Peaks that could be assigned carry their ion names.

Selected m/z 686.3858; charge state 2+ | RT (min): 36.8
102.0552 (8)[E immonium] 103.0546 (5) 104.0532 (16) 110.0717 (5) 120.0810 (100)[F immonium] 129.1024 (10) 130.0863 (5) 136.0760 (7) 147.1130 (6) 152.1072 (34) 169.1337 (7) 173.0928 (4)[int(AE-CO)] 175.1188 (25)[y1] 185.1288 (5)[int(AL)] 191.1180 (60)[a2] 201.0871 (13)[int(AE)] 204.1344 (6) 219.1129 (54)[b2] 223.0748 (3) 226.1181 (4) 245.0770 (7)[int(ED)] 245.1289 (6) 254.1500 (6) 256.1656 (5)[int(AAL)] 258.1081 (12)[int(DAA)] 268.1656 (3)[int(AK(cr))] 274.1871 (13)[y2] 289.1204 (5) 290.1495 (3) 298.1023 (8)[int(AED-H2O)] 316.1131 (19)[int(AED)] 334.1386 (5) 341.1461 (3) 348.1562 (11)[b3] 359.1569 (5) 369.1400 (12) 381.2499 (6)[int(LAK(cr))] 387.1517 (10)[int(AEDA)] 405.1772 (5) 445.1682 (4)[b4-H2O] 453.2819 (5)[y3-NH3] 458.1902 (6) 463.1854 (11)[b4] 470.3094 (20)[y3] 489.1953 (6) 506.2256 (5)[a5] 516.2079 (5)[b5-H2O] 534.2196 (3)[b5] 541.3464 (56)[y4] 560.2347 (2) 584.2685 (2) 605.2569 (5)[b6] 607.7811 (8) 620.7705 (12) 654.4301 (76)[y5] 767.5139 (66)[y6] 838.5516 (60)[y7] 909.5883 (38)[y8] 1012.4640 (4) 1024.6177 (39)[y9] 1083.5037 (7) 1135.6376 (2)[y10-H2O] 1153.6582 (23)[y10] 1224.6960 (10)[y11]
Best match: FAEDAALLAK(cr)VR (0.99)
PTMs: crotonylation on K10; Formula: C63H102N16O18; Monoisotopic mass: 1370.7558 Da; Error: +0.9 ppm; Cleavages seen: 11 of 11; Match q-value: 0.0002; Precursor neutral mass: 1370.757 Da; Residues whose order the peaks leave open: none

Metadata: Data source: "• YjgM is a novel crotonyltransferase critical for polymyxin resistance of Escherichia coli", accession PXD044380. In terms of species, the sample is from Escherichia coli. Conditions of this sample: material: whole-cell protein; genotype: wild type; extract: crotonyl-lysine peptide enrichment. Proteolysis: trypsin. Mass spectrometer: Q Exactive. Fragmentation method: HCD.